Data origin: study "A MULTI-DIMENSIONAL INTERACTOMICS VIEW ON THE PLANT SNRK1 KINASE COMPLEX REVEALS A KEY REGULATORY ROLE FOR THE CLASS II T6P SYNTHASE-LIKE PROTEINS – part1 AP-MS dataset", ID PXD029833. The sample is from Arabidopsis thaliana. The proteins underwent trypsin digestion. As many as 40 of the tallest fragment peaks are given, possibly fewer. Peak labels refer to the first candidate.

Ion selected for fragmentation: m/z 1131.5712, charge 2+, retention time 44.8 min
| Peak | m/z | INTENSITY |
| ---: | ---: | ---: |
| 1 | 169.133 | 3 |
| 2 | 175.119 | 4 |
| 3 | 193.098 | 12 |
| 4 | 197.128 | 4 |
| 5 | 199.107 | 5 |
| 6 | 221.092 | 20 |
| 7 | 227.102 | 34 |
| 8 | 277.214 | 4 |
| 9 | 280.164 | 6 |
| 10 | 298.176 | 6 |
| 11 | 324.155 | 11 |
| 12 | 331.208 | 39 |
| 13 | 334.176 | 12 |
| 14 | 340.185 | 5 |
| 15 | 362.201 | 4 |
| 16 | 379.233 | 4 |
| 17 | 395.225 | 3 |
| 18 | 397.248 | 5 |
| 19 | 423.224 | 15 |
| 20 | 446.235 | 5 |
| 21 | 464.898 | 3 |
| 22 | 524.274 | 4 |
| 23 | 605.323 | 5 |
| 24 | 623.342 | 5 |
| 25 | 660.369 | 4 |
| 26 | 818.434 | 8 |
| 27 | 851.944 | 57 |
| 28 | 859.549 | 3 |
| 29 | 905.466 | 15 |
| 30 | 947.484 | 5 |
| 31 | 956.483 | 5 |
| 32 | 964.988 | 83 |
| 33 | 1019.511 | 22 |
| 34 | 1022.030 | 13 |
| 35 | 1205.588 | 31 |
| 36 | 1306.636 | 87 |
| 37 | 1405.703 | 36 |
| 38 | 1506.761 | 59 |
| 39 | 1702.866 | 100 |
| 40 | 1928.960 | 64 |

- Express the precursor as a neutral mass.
  With 1.00728 as the proton mass, (m/z − 1.00728) × 2 = 2261.128 Da.

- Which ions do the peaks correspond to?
  175.12 is y1 +R, 331.21 is y3 +GV, 446.24 is y4 +N(deam), 660.37 is y6 +LT, 818.43 is y8 +GT, 905.47 is y9 +S, 1019.51 is y10 +N, 1205.59 is y11 +W, 1306.64 is y12 +T, 1405.70 is y13 +V, 1506.76 is y14 +T, 1702.87 is y16 +PV, 851.94 is y16++, 1928.96 is y18 +PE, 964.99 is y18++, 221.09 is b2 +GY, 334.18 is b3 +L, 193.10 is a2, 169.13 is int. PV-CO, 197.13 is int. PV, 199.11 is int. PE-CO, 227.10 is int. PE, 280.16 is int. PVT-H2O, 298.18 is int. PVT, 324.16 is int. PEP, 340.19 is int. LPE, 423.22 is int. PEPV, 524.27 is int. PEPVT, 623.34 is int. PEPVTV

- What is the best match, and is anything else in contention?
  1) GYLPEPVTVTWNSGTLTN(deam)GVR [very strong, 99%]

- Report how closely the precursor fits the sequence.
  Calc. m/z 1131.5737, error -2.2 ppm.

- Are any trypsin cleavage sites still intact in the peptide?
  No site was missed.

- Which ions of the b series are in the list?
  b2 and b3.